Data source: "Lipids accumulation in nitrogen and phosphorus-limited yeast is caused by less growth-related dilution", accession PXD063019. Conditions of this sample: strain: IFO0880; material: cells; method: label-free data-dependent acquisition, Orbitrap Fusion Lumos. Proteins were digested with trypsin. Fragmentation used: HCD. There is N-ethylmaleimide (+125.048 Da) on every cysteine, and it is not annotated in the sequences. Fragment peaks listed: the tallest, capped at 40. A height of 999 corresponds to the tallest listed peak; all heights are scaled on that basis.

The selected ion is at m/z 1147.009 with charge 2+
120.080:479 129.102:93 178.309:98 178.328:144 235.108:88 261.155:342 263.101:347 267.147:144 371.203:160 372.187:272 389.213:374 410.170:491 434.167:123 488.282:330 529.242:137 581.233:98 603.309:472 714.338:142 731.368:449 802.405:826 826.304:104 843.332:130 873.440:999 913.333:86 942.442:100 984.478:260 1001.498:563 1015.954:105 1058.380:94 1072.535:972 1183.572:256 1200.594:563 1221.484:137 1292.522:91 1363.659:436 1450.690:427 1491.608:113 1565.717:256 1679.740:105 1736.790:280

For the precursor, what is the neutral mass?
Result 2292.003 Da; calc: (m/z − 1.00728) × 2.

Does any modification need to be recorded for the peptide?
Nope.

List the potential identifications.
FDFFGNDSYQAQAAQDVQNK
How sure: high

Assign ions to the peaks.
y2 = 261.16, y3 = 389.21, y4 = 488.28, y5 = 603.31, y6 = 731.37, y7 = 802.41, y8 = 873.44, y9 = 1001.50, y10 = 1072.54, y11 = 1200.59, y12 = 1363.66, y13 = 1450.69, y14 = 1565.72, y16 = 1736.79, y18²⁺ = 1015.95, b2 = 263.10, b3 = 410.17, b7 = 843.33, b10 = 1221.48, b11 = 1292.52, b13 = 1491.61, y1-H2O = 129.10, y3-H2O = 371.20, y3-NH3 = 372.19, y6-NH3 = 714.34, y9-NH3 = 984.48, y11-NH3 = 1183.57, b7-NH3 = 826.30, b8-NH3 = 913.33, a2 = 235.11, int. FGND = 434.17, imm F = 120.08

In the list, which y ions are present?
y2, y3, y4, y5, y6, y7, y8, y9, y10, y11, y12, y13, y14, y16 and y18.

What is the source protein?
RHTO0S09e02696g1_1 (RHTO0S_09e02696g, A0A061BBL6, Rhodotorula toruloides), residues 2 to 21 (other genes whose proteins hold it: 1).

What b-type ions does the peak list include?
b2, b3, b7, b10, b11 and b13.